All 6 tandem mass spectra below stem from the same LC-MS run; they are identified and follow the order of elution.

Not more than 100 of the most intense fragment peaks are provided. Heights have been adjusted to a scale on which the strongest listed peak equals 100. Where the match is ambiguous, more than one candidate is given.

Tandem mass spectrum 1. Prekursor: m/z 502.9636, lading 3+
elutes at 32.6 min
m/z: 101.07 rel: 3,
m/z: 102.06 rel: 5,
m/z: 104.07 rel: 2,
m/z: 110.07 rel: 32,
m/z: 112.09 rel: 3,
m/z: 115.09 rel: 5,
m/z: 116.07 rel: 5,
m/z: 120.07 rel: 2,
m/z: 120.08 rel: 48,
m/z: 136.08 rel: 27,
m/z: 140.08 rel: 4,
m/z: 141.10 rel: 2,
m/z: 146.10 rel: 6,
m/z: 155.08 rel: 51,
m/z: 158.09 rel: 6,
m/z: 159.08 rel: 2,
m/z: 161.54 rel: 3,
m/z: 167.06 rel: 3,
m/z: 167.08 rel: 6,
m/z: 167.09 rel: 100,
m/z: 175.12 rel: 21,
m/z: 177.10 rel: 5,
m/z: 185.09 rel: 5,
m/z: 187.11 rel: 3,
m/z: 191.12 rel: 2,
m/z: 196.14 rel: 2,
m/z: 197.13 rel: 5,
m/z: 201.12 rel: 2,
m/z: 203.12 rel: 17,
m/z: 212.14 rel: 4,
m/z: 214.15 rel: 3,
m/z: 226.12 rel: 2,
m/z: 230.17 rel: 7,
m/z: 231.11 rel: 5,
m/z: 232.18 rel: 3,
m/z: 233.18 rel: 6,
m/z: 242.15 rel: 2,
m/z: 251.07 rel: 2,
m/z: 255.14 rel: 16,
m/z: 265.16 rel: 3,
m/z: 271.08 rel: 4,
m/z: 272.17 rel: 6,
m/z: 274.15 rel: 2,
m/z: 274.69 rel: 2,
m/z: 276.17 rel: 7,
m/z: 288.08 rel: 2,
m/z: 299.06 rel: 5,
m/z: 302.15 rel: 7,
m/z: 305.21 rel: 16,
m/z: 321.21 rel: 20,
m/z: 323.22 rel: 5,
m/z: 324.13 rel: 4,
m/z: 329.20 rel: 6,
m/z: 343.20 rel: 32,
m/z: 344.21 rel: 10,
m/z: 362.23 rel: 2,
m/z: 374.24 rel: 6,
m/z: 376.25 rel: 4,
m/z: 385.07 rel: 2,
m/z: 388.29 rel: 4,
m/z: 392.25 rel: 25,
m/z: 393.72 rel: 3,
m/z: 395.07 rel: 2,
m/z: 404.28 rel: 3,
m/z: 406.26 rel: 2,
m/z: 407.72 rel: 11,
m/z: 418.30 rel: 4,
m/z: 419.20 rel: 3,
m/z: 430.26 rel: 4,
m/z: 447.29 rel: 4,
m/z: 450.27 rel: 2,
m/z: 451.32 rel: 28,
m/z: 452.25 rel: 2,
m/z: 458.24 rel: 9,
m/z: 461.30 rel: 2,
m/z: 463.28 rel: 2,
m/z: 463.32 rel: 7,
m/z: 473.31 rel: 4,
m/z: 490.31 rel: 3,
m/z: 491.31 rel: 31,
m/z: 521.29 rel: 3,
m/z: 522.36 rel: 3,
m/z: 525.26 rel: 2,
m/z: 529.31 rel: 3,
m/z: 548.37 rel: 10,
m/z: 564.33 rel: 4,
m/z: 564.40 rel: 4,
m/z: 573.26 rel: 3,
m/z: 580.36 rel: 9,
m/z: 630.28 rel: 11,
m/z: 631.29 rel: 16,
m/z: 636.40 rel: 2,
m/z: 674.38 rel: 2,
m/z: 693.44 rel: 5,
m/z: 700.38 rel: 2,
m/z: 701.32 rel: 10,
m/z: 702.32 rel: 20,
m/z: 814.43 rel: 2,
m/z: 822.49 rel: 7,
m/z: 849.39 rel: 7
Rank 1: (tmtpro)-SVH(cam)ELEK(tmtpro) [0.90]
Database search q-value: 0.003; Source protein: Myosin-9 (MYH9, P35579)
Fragment matches: 451.32: y1 +K(tmtpro), 580.36: y2 +E, 693.44: y3 +L, 822.49: y4 +E, 392.25: b1 +(tmtpro)-S, 491.31: b2 +V, 343.20: b3²⁺ +H(cam), 814.43: b4 +E, 407.72: b4²⁺, 473.31: b2-H2O, 463.32: a2, 102.06: immonium E, 110.07: immonium H, 305.21: intact tag

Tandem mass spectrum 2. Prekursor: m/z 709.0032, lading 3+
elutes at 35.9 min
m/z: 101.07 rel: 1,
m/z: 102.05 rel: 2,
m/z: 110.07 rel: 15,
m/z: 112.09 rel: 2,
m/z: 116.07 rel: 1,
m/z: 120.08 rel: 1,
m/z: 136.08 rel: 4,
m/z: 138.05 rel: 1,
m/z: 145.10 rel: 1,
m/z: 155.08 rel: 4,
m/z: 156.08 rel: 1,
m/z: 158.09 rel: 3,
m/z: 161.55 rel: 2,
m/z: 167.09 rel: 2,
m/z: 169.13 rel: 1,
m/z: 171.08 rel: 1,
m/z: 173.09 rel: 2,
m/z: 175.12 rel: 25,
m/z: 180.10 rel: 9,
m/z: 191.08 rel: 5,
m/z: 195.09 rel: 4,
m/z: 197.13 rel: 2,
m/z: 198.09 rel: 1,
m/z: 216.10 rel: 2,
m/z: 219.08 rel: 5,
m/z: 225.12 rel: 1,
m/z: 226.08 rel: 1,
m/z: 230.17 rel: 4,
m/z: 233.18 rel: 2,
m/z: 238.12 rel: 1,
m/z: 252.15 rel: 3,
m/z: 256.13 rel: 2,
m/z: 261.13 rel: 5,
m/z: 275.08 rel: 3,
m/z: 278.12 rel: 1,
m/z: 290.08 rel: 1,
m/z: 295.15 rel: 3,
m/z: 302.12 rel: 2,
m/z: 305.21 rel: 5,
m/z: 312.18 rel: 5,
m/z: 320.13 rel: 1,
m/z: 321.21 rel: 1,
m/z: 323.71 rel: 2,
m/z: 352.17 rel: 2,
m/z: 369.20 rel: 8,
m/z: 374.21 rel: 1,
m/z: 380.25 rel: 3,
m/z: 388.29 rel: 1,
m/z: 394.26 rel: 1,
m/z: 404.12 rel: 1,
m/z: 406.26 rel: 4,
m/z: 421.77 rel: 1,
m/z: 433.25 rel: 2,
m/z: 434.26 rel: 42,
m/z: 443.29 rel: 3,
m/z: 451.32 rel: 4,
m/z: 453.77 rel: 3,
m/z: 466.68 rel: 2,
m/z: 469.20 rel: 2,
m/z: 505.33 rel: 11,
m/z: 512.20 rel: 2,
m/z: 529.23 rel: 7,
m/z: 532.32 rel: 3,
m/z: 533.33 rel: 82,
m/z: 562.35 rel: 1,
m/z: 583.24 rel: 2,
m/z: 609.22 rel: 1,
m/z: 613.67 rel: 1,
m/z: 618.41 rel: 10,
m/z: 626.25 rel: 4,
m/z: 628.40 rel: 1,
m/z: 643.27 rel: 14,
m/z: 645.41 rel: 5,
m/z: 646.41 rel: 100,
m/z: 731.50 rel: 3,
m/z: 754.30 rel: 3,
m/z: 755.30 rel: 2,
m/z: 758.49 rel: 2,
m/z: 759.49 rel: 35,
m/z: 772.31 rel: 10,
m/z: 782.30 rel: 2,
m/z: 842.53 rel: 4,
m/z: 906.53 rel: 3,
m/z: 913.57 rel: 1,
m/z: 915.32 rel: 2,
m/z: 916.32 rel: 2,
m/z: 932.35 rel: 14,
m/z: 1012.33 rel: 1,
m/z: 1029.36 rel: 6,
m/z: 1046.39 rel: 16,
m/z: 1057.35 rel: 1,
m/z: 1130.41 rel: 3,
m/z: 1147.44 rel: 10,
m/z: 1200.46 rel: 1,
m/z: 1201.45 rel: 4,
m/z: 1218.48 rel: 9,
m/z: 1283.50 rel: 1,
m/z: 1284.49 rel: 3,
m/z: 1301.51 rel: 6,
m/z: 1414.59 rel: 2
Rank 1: (tmtpro)-EVIIM(ox)ATNC(cam)ENC(cam)GHR isolated at M+1 [0.99]
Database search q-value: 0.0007; Source protein: Zinc finger protein ZPR1 (ZPR1, O75312)
Fragment matches: 175.12: y1 +R, 312.18: y2 +H, 369.20: y3 +G, 529.23: y4 +C(cam), 643.27: y5 +N, 772.31: y6 +E, 932.35: y7 +C(cam), 466.68: y7²⁺, 1046.39: y8 +N, 1147.44: y9 +T, 1218.48: y10 +A, 434.26: b1 +(tmtpro)-E, 533.33: b2 +V, 646.41: b3 +I, 759.49: b4 +I, 906.53: b5 +M(ox), 158.09: y1-NH3, 295.15: y2-NH3, 352.17: y3-NH3, 512.20: y4-NH3, 626.25: y5-NH3, 754.30: y6-H2O, 915.32: y7-NH3, 1029.36: y8-NH3, 1130.41: y9-NH3, 1200.46: y10-H2O, 1201.45: y10-NH3, 1301.51: y11-CH4SO, 1414.59: y12-CH4SO, 628.40: b3-H2O, 842.53: b5-CH4SO, 913.57: b6-CH4SO, 406.26: a1, 505.33: a2, 618.41: a3, 731.50: a4, 145.10: AT-CO internal, 155.08: AT-H2O internal, 167.09: GH-CO internal, 173.09: AT internal, 191.08: M(ox)A-CO internal, 195.09: GH internal, 198.09: TN-H2O internal, 216.10: TN internal, 219.08: M(ox)A internal, 261.13: IM(ox) internal, 275.08: NC(cam) internal, 290.08: C(cam)E internal, 302.12: M(ox)AT-H2O internal, 320.13: M(ox)AT internal, 374.21: IIM(ox) internal, 404.12: NC(cam)E internal, 102.05: immonium E, 110.07: immonium H, 112.09: immonium R-NH3, 305.21: intact tag, 916.32: y7-NH3 13C

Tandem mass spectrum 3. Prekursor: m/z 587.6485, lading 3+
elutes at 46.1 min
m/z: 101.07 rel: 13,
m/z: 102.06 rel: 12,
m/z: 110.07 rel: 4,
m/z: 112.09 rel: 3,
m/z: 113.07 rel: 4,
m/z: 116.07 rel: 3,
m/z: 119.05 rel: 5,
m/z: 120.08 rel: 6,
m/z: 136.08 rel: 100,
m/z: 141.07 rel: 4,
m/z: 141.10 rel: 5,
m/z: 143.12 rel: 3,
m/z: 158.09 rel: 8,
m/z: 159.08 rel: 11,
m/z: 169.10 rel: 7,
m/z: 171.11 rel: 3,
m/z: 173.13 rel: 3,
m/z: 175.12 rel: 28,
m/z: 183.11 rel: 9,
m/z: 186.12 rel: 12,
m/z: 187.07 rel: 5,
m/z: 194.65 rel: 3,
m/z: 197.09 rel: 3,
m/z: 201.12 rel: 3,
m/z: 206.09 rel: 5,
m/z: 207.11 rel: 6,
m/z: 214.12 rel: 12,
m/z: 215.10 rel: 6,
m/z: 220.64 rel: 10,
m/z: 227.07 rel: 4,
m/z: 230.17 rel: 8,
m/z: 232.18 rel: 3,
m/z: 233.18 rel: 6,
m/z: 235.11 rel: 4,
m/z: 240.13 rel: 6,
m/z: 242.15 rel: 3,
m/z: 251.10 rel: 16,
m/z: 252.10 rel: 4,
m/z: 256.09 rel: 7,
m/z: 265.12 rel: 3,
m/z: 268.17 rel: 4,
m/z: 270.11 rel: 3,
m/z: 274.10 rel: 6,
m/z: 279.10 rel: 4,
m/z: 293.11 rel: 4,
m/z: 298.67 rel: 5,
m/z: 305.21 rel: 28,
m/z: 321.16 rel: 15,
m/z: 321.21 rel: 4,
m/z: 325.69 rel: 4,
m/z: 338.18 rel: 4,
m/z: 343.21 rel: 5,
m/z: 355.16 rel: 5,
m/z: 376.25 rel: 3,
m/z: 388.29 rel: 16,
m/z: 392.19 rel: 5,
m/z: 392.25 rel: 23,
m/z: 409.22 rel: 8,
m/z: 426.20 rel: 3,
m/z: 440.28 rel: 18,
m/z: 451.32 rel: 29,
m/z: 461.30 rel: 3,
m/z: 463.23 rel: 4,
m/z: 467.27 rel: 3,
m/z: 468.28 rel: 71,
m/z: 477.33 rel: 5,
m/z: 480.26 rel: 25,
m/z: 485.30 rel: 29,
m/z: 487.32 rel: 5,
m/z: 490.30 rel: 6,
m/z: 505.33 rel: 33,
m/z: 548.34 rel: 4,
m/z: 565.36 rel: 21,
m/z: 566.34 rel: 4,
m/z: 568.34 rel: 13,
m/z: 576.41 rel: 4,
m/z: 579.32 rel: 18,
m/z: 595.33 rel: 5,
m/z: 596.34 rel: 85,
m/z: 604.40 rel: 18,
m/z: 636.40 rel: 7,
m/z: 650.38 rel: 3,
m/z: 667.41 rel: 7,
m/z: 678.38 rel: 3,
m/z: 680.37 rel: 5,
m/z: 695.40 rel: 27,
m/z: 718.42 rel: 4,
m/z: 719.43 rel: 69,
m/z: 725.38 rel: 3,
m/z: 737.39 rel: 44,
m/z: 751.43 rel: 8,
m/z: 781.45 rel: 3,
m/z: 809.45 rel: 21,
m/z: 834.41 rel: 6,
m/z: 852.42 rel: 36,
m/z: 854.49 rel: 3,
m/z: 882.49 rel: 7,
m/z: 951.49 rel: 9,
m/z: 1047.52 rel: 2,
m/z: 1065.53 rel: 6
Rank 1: (tmtpro)-YQVNVDGTVAAYR isolated at M+1 [0.99]
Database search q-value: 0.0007; Source protein: Protein O-glucosyltransferase 3 (POGLUT3, Q7Z4H8)
Fragment matches: 175.12: y1 +R, 338.18: y2 +Y, 409.22: y3 +A, 480.26: y4 +A, 579.32: y5 +V, 680.37: y6 +T, 737.39: y7 +G, 852.42: y8 +D, 951.49: y9 +V, 1065.53: y10 +N, 468.28: b1 +(tmtpro)-Y, 596.34: b2 +Q, 695.40: b3 +V, 809.45: b4 +N, 158.09: y1-NH3, 321.16: y2-NH3, 392.19: y3-NH3, 463.23: y4-NH3, 834.41: y8-H2O, 1047.52: y10-H2O, 678.38: b3-NH3, 440.28: a1, 568.34: a2, 667.41: a3, 781.45: a4, 141.07: GT-H2O internal, 143.12: VA-CO internal, 159.08: GT internal, 171.11: VA internal, 173.13: TV-CO internal, 183.11: TV-H2O internal, 186.12: VN-CO internal, 201.12: TV internal, 207.11: AY-CO internal, 214.12: VN internal, 215.10: VD internal, 235.11: AY internal, 242.15: VAA internal, 256.09: DGT-H2O internal, 274.10: DGT internal, 101.07: immonium Q, 112.09: immonium R-NH3, 136.08: immonium Y, 305.21: intact tag

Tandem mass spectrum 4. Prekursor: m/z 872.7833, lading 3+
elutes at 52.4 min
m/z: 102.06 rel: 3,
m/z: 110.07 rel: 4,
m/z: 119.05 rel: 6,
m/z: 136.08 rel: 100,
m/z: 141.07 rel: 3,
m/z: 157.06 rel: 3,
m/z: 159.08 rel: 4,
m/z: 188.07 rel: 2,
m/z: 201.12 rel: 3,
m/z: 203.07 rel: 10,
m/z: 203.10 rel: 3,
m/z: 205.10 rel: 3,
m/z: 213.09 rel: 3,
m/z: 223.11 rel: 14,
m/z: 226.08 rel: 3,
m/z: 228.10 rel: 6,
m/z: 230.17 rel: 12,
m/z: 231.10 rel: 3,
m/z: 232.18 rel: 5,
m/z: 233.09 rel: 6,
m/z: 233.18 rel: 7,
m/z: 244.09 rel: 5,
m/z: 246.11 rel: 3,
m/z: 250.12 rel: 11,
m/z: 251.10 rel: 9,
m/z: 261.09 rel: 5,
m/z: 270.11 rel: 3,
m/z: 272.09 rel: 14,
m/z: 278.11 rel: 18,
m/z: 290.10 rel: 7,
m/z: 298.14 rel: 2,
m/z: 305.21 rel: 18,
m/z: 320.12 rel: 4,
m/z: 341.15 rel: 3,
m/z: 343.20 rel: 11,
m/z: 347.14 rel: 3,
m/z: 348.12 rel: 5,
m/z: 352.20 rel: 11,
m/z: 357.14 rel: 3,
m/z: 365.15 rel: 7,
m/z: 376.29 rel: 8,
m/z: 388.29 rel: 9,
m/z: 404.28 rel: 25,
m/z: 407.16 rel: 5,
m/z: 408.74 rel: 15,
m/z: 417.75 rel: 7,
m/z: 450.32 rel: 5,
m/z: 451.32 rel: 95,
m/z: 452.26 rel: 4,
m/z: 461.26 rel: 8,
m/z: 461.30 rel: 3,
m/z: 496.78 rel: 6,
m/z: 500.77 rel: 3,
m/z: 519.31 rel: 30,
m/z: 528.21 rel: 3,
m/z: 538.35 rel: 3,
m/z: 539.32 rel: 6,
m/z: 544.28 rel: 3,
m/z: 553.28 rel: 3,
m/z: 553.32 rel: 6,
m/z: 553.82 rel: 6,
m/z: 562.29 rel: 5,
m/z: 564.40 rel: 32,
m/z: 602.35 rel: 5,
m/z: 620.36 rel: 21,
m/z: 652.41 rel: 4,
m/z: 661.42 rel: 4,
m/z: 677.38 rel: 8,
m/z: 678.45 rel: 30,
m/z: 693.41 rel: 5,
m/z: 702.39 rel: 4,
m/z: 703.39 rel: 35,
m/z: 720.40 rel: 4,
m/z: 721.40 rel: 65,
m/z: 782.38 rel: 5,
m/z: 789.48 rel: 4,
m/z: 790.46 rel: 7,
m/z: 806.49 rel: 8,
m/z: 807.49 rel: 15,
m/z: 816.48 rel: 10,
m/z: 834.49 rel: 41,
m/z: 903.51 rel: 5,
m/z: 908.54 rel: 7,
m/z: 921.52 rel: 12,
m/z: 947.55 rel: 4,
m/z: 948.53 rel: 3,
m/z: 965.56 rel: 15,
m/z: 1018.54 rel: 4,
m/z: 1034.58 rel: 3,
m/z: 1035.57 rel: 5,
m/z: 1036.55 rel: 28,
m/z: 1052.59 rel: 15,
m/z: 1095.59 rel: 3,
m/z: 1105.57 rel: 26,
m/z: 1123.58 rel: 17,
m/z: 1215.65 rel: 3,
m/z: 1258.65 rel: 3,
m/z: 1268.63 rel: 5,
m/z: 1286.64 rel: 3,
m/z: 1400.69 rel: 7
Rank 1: (tmtpro)-VDTTLSDSYNYSGTENLK(tmtpro) isolated at M+1 [0.99]
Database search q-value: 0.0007; Source protein: Zinc finger FYVE domain-containing protein 16 (ZFYVE16, Q7Z3T8)
Fragment matches: 451.32: y1 +K(tmtpro), 564.40: y2 +L, 678.45: y3 +N, 807.49: y4 +E, 908.54: y5 +T, 965.56: y6 +G, 1052.59: y7 +S, 1215.65: y8 +Y, 404.28: b1 +(tmtpro)-V, 519.31: b2 +D, 620.36: b3 +T, 721.40: b4 +T, 834.49: b5 +L, 921.52: b6 +S, 1036.55: b7 +D, 1123.58: b8 +S, 1286.64: b9 +Y, 1400.69: b10 +N, 661.42: y3-NH3, 789.48: y4-H2O, 790.46: y4-NH3, 947.55: y6-H2O, 948.53: y6-NH3, 1034.58: y7-H2O, 1035.57: y7-NH3, 602.35: b3-H2O, 703.39: b4-H2O, 816.48: b5-H2O, 903.51: b6-H2O, 1018.54: b7-H2O, 1105.57: b8-H2O, 1268.63: b9-H2O, 376.29: a1, 693.41: a4, 806.49: a5, 1095.59: a8, 1258.65: a9, 141.07: GT-H2O internal, 159.08: GT internal, 201.12: LS internal, 203.07: SD internal, 203.10: TT internal, 213.09: TE-H2O internal, 223.11: SY-CO internal, 226.08: EN-H2O internal, 228.10: SGT-H2O internal, 231.10: TE internal, 233.09: SY-H2O internal, 244.09: EN internal, 246.11: SGT internal, 250.12: YN-CO internal, 251.10: SY internal, 272.09: SDS-H2O internal, 278.11: YN internal, 290.10: SDS internal, 347.14: SYN-H2O internal, 365.15: SYN internal, 528.21: SYNY internal, 102.06: immonium E, 136.08: immonium Y, 305.21: intact tag

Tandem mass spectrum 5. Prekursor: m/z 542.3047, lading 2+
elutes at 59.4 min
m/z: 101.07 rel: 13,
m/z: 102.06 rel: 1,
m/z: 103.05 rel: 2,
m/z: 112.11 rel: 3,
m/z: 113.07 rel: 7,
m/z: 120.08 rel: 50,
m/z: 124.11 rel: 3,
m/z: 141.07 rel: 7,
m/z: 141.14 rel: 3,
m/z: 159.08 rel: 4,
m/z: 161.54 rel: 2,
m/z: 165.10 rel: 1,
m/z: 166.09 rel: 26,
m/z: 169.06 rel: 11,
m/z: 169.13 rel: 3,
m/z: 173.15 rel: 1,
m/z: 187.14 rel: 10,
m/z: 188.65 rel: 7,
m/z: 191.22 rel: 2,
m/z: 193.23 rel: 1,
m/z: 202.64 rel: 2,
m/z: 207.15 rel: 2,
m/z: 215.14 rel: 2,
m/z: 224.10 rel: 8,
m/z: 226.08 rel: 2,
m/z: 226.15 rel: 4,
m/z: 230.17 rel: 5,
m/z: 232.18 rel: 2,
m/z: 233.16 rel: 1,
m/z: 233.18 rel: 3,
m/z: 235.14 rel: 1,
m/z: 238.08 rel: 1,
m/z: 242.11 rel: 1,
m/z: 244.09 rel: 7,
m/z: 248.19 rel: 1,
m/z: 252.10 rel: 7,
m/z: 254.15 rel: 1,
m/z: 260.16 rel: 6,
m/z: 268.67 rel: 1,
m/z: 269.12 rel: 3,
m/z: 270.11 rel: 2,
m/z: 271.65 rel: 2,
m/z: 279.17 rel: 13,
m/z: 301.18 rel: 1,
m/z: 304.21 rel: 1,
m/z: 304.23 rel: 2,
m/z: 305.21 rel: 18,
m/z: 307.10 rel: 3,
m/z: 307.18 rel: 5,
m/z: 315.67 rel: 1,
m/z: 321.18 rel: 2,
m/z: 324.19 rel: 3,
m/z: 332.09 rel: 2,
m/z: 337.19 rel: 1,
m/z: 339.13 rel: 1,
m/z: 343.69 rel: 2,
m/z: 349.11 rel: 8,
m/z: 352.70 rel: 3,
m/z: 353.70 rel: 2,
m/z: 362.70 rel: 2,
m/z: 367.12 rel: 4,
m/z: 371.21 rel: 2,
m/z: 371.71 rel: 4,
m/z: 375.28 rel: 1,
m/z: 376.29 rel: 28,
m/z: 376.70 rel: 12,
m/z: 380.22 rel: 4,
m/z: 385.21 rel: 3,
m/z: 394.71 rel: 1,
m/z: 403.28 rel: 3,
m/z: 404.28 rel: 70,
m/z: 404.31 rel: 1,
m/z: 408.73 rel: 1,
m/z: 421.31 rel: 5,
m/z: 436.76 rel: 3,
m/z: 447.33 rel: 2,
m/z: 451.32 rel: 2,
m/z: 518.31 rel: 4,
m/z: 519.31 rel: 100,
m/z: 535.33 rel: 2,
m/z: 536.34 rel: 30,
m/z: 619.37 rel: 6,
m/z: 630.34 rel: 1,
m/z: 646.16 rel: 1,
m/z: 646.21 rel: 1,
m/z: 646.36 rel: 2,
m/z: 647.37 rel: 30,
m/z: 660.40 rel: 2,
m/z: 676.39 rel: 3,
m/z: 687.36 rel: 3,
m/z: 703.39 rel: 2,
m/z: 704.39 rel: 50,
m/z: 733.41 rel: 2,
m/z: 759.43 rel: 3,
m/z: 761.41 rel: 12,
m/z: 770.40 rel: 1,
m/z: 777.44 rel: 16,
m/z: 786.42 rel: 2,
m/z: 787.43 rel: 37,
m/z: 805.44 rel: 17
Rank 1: (tmtpro)-VDQGTLF [0.98]
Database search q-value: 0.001; Source protein: S-phase kinase-associated protein 1 (SKP1, P63208)
Fragment matches: 166.09: y1 +F, 279.17: y2 +L, 380.22: y3 +T, 404.28: b1 +(tmtpro)-V, 519.31: b2 +D, 647.37: b3 +Q, 704.39: b4 +G, 805.44: b5 +T, 630.34: b3-NH3, 687.36: b4-NH3, 787.43: b5-H2O, 376.29: a1, 619.37: a3, 676.39: a4, 777.44: a5, 141.07: GT-H2O internal, 159.08: GT internal, 187.14: TL-CO internal, 215.14: TL internal, 244.09: DQ internal, 101.07: immonium Q, 120.08: immonium F, 305.21: intact tag

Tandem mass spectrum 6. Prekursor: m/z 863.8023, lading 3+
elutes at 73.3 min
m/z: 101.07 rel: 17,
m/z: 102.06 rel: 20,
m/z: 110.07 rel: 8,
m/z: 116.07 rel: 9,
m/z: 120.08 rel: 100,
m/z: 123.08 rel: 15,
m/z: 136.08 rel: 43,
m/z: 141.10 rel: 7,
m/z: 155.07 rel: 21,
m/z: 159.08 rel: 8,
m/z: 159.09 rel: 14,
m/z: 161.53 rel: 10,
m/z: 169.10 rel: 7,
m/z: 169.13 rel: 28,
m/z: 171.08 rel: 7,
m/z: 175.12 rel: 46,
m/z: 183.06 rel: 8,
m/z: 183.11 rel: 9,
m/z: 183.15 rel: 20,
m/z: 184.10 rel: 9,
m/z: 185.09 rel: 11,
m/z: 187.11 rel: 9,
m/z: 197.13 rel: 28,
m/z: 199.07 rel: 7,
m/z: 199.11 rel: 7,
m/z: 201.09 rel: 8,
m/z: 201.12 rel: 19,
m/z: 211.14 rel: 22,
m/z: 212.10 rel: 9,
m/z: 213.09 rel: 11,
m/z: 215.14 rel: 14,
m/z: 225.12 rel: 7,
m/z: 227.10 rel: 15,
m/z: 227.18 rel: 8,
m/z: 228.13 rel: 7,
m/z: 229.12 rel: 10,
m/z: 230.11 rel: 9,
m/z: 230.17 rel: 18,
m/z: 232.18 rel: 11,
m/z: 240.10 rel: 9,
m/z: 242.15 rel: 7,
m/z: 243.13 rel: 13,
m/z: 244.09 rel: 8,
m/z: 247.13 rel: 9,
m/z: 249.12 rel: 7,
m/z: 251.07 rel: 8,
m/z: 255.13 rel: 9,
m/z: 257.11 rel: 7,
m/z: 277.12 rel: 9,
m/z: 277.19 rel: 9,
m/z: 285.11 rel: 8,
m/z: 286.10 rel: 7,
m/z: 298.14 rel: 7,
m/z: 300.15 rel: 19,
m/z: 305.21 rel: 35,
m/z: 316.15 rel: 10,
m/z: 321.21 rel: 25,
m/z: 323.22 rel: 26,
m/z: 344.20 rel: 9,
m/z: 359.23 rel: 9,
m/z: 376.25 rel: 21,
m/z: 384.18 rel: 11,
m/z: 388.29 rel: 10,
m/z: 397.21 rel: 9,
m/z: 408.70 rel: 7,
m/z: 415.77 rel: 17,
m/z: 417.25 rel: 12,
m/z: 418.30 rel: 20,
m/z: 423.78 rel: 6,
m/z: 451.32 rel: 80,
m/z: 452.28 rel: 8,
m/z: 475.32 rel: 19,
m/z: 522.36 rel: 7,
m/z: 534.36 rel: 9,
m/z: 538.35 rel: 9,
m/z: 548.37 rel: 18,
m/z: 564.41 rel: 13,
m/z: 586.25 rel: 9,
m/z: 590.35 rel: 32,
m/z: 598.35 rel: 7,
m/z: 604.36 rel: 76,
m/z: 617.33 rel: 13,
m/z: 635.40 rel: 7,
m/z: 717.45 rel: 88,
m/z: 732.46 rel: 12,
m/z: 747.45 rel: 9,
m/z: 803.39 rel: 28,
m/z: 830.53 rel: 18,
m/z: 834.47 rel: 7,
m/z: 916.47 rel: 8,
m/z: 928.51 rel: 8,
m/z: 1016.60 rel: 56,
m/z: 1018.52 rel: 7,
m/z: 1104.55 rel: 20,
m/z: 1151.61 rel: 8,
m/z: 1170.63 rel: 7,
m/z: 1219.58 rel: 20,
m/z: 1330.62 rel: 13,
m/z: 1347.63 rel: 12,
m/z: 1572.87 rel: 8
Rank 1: (tmtpro)-AVEILADIIQN(deam)STLGEAEIER [0.99]
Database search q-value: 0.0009; Source protein: Mitochondrial-processing peptidase subunit beta (PMPCB, O75439)
Fragment matches: 175.12: y1 +R, 417.25: y3 +IE, 617.33: y5 +AE, 803.39: y7 +GE, 916.47: y8 +L, 1104.55: y10 +ST, 1219.58: y11 +N(deam), 1347.63: y12 +Q, 376.25: b1 +(tmtpro)-A, 475.32: b2 +V, 604.36: b3 +E, 717.45: b4 +I, 830.53: b5 +L, 1016.60: b7 +AD, 1572.87: b12, 1330.62: y12-NH3, 300.15: LAD internal, 101.07: immonium Q, 102.06: immonium E, 305.21: intact tag

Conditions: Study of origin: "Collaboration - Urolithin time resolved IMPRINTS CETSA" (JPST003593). The sample under study is from Homo sapiens. Time-resolved IMPRINTS-CETSA was used to profile changes in protein thermal stability and abundance in HEK293 cells treated with urolithin. Cells from three biological replicates treated with DMSO or urolithin for 30 min, 2 h, 6 h and 12 h were heated and multiplexed with TMT16 labels, and each multiplex was fractionated before LC-MS. Experimental condition: strain: HEK293; material: cells; fraction: 8. Proteolytic enzyme: trypsin. The instrument in this experiment was Q Exactive; ions were fragmented by HCD.